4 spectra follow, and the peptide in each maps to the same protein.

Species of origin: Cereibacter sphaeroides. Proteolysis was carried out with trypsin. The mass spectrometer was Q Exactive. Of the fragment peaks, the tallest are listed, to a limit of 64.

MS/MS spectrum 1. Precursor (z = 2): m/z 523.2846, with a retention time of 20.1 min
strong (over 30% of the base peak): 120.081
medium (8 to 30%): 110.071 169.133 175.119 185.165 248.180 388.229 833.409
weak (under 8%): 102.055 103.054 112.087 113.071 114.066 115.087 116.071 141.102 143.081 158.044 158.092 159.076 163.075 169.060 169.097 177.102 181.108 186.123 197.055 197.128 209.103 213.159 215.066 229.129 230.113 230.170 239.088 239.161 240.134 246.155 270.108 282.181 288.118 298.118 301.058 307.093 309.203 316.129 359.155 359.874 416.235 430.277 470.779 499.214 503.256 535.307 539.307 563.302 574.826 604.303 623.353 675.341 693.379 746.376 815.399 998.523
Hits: {"LVSAATDAAAR": "99%"}
Peak assignments: y1 = 175.119 | y2 = 246.155 | y4 = 388.229 | y5 = 503.256 | y6 = 604.303 | y7 = 675.341 | y8 = 746.376 | y9 = 833.409 | b2 = 213.159 | y1-NH3 = 158.092 | y2-NH3 = 229.129 | y9-H2O = 815.399 | b3-H2O = 282.181 | a2 = 185.165 | SAA internal = 230.113 | ATD-H2O internal = 270.108 | ATD internal = 288.118 | AATD internal = 359.155 | Imm-R-NH3 = 112.087

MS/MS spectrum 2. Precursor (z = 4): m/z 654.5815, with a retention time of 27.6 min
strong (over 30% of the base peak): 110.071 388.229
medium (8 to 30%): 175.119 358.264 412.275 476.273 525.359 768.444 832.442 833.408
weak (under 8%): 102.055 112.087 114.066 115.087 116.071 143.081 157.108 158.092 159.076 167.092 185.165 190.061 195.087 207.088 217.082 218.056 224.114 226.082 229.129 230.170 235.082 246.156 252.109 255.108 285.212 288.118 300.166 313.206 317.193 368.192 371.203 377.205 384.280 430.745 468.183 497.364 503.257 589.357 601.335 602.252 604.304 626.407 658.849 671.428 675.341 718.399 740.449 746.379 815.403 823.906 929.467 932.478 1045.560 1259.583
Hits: {"[+229.1629]-M[+15.9949]VIENHGASDDRLVSAATDAAAR": "99%"}
Peak assignments: y1 = 175.119 | y2 = 246.156 | y3 = 317.193 | y4 = 388.229 | y5 = 503.257 | y6 = 604.304 | y7 = 675.341 | y8 = 746.379 | y9 = 833.408 | y10 = 932.478 | y11 = 1045.560 | y12(2+) = 601.335 | y13(2+) = 658.849 | y17(2+) = 823.906 | b1 = 377.205 | b2 = 476.273 | b3 = 589.357 | b4 = 718.399 | b5 = 832.442 | y1-H2O = 157.108 | y1-NH3 = 158.092 | y2-NH3 = 229.129 | y3-NH3 = 300.166 | y4-NH3 = 371.203 | b2-CH4SO = 412.275 | b3-CH4SO = 525.359 | b5-CH4SO = 768.444 | AA-CO internal = 115.087 | AA internal = 143.081 | AS internal = 159.076 | HG-CO internal = 167.092 | HG internal = 195.087 | TD internal = 217.082 | NH-CO internal = 224.114 | NH internal = 252.109 | ATD internal = 288.118 | Imm-E = 102.055 | Imm-H = 110.071 | Imm-R-NH3 = 112.087 | cleaved tag = 230.170

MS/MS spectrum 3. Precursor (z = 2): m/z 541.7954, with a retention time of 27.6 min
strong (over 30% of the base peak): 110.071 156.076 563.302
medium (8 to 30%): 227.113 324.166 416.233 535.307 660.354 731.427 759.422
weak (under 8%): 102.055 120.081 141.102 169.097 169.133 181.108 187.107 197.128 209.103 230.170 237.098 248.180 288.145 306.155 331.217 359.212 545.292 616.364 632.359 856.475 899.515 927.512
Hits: {"[+229.1629]-EGFPVPAH": "99%"}
Peak assignments: y1 = 156.076 | y2 = 227.113 | y3 = 324.166 | b1 = 359.212 | b2 = 416.233 | b3 = 563.302 | b4 = 660.354 | b5 = 759.422 | b6 = 856.475 | b7 = 927.512 | y2-H2O = 209.103 | y3-H2O = 306.155 | b3-H2O = 545.292 | a1 = 331.217 | a3 = 535.307 | a4 = 632.359 | a5 = 731.427 | a7 = 899.515 | PA-CO internal = 141.102 | PA internal = 169.097 | PV-CO internal = 169.133 | PV internal = 197.128 | Imm-E = 102.055 | Imm-H = 110.071 | Imm-F = 120.081 | cleaved tag = 230.170

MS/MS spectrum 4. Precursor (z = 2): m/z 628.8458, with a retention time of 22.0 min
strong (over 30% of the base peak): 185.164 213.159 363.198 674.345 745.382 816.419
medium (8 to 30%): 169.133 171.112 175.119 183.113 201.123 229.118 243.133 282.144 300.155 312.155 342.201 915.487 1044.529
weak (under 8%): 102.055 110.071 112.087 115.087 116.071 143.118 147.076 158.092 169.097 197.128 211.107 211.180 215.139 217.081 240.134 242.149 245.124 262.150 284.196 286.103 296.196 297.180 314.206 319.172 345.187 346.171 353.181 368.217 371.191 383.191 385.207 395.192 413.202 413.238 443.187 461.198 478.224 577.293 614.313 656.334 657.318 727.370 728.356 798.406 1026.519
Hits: {"VLEVAAPVDTSR": "99%"}
Peak assignments: y1 = 175.119 | y2 = 262.150 | y3 = 363.198 | y4 = 478.224 | y5 = 577.293 | y6 = 674.345 | y7 = 745.382 | y8 = 816.419 | y9 = 915.487 | y10 = 1044.529 | b2 = 213.159 | b3 = 342.201 | y1-NH3 = 158.092 | y2-NH3 = 245.124 | y3-H2O = 345.187 | y3-NH3 = 346.171 | y4-NH3 = 461.198 | y6-H2O = 656.334 | y6-NH3 = 657.318 | y7-H2O = 727.370 | y7-NH3 = 728.356 | y8-H2O = 798.406 | y10-H2O = 1026.519 | a2 = 185.164 | a3 = 314.206 | VA-CO internal = 143.118 | AP internal = 169.097 | PV-CO internal = 169.133 | VA internal = 171.112 | PV internal = 197.128 | EV-CO internal = 201.123 | EV-H2O internal = 211.107 | LE-CO internal = 215.139 | DT internal = 217.081 | EV internal = 229.118 | AAP internal = 240.134 | VAA internal = 242.149 | LE internal = 243.133 | EVA-H2O internal = 282.144 | EVA internal = 300.155 | PVD internal = 312.155 | EVAA internal = 371.191 | APVD internal = 383.191 | PVDT internal = 413.202 | LEVA internal = 413.238 | Imm-E = 102.055 | Imm-R-NH3 = 112.087

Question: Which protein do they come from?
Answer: Copper chaperone PCu(A)C (D1114_16400, A0AAX1UHT2).

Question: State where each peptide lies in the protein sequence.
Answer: MVIENHGASDDRLVSAATDAAAR (46-68), LVSAATDAAAR (58-68), EGFPVPAH (89-96), VLEVAAPVDTSR (134-145).

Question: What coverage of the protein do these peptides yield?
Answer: They cover 27% of the protein, 43 of its 160 residues.